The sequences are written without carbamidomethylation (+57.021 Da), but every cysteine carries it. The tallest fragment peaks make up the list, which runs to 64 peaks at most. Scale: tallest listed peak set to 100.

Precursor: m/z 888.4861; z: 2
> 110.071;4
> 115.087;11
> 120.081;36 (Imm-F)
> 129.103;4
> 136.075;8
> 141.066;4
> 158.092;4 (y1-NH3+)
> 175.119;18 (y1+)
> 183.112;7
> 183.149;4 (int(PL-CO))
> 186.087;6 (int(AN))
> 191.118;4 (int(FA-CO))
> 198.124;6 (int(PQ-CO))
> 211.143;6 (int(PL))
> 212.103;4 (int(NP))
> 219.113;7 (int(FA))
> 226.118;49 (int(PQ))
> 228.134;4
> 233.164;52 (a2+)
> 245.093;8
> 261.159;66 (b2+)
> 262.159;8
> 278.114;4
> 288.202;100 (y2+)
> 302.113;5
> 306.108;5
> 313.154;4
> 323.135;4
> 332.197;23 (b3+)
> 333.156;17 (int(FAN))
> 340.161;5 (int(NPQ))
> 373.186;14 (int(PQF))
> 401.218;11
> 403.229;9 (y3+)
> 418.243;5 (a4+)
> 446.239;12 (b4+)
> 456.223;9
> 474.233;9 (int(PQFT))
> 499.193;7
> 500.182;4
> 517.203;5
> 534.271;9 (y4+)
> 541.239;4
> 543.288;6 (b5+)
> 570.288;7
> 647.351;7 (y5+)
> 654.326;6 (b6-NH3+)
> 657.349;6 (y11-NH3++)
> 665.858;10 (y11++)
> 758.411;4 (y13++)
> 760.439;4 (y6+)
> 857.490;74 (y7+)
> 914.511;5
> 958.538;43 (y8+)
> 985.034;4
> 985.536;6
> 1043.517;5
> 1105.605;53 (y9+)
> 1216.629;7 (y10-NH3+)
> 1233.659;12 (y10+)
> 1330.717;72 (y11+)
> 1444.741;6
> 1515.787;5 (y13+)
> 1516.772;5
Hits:
1) IFANPQFTPLLMDIR	fairly confident, 90%
Modified residues: none
Formula: C83H130N20O21S
Error: +7.7 ppm
Share of listed intensity explained: 83%

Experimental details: Enzyme used for proteolysis: trypsin. Run on Q Exactive, fragmented with HCD.